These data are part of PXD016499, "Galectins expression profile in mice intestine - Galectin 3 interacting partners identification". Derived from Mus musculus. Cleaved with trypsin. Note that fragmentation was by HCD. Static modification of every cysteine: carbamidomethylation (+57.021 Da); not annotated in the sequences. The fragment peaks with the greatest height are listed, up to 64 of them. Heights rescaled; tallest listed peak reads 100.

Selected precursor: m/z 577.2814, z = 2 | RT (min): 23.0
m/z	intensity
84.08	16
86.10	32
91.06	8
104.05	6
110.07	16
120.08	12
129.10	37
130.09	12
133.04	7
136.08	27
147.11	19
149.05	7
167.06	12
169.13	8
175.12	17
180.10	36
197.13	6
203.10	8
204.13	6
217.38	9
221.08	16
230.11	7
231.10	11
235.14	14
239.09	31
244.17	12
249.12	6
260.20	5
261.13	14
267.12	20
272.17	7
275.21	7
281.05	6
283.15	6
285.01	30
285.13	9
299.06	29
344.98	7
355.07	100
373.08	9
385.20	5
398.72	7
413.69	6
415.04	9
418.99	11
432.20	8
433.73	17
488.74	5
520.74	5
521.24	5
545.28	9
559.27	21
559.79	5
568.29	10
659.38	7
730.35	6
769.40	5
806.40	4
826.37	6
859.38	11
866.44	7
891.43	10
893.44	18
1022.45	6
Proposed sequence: LM(+15.99)SSEEWKK
ID confidence: probable
Alternative assignments: none close
PTMs: oxidation on M2
Chemical formula: C50H80N12O17S
Bond coverage: 5 of 8
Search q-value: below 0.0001
Protein's organism: Mus musculus
Neutral mass: 1152.548 Da
Residues the ladder does not order: S4-W7
Marked peaks: 84.08 (Imm-K-NH3), 86.10 (Imm-L/I), 104.05 (Imm-M), 129.10 (y1-H2O), 130.09 (y1-NH3), 147.11 (y1), 197.13 (b2-CH4SO), 261.13 (b2), 275.21 (y2), 488.74 (y8-CH4SO^2), 520.74 (y8^2), 521.24 (y8^2 M+1), 545.28 (prec-CH4SO^2), 806.40 (y6), 893.44 (y7)